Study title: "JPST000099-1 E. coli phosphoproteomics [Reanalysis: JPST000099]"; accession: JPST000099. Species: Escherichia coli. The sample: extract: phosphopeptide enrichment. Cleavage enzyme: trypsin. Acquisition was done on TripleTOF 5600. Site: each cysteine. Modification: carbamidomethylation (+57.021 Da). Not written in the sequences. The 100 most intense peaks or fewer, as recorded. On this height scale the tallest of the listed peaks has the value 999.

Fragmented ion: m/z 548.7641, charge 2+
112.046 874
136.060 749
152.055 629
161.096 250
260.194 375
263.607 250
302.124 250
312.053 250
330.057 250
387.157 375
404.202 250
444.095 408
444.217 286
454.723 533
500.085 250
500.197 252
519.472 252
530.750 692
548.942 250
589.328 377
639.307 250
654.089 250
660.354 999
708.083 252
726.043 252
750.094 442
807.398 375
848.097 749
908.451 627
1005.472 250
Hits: {"TSTM[Oxidation]AAEEIK": "very strong, 99%"}
Chemical formula: C44H77N11O19S
Calculated mass: 1095.5118 Da
Intensity explained: 31%
Backbone bonds with an ion: 5 of 9
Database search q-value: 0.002
Species: Escherichia coli
Order not fixed by the main ion series: T1-S2, A6-E8, I9-K10
Matched peaks: 161.096 a2, 260.194 y2, 404.202 y7++, 454.723 y8++, 589.328 y5, 660.354 y6, 807.398 y7, 908.451 y8